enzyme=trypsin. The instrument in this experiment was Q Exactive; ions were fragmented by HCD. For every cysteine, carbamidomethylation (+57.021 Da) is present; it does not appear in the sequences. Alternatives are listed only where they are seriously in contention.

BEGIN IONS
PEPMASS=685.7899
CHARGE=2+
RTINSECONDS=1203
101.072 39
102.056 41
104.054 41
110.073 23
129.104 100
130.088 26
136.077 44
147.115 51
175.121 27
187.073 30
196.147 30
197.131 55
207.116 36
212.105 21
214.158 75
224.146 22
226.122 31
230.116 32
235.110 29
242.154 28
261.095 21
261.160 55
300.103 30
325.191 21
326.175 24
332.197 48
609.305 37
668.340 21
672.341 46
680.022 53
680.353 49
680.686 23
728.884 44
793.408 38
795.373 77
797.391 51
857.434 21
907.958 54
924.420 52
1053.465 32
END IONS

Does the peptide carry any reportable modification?
No reportable modification.

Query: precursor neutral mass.
That works out to 1369.565 Da: (m/z − 1.00728) × 2.

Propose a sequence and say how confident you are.
EGMEEGEFSEAR
Confidence: very high
Competing matches: none

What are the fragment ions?
a1 102.056
Imm-M 104.054
y1 175.121
b2 187.073
b3-H2O 300.103
y5 609.305
y7 795.373
y8 924.420
y9 1053.465

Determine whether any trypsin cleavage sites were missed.
There are none.